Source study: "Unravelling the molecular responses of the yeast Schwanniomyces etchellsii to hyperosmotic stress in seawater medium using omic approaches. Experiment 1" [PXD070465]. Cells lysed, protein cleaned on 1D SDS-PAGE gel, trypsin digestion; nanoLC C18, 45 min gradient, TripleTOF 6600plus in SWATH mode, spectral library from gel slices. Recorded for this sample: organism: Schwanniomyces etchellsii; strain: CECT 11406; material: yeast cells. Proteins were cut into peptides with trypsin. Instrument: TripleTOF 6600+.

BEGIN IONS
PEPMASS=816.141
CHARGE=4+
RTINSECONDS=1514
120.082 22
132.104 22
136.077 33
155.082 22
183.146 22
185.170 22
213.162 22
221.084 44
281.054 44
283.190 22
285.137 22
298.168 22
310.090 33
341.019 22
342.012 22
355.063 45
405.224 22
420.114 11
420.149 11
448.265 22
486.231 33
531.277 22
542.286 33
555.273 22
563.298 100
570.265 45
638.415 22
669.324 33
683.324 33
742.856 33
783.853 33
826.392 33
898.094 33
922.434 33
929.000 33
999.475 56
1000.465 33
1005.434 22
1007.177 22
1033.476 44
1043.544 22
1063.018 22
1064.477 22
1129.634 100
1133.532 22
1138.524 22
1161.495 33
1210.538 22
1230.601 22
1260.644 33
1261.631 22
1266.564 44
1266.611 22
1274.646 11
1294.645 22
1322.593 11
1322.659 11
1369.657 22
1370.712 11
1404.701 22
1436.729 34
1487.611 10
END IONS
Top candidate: [Gln->pyro-Glu]-QALHHPWFHEVSNPNPLLQHMSDPYQR, probability 0.90
Modifications: cyclisation to pyroglutamate on the N-terminus
Molecular formula: C148H209N43O40S
Calculated monoisotopic mass: 3260.5363 Da
Matched intensity: 31%
Cleavages seen: 11 of 26
Residues the ladder does not order: Q1-H5, P6-W7, S12-N13, P16-L18, Q19-D23, P24-R27
Peaks accounted for: 563.298 is y(4); 570.265 is b(5); 1266.564 is b(10); 136.077 is immonium Y; 683.324 is b(11)^2+; 742.856 is y(12)^2+; 783.853 is b(13)^2+; 898.094 is y(22)^3+; 1000.465 is b(8); 1161.495 is y(9); 120.082 is immonium F; 155.082 is a(2); 285.137 is b(7)^3+; 555.273 is b(14)^3+; 1063.018 is y(18)^2+; 1369.657 is y(11)-18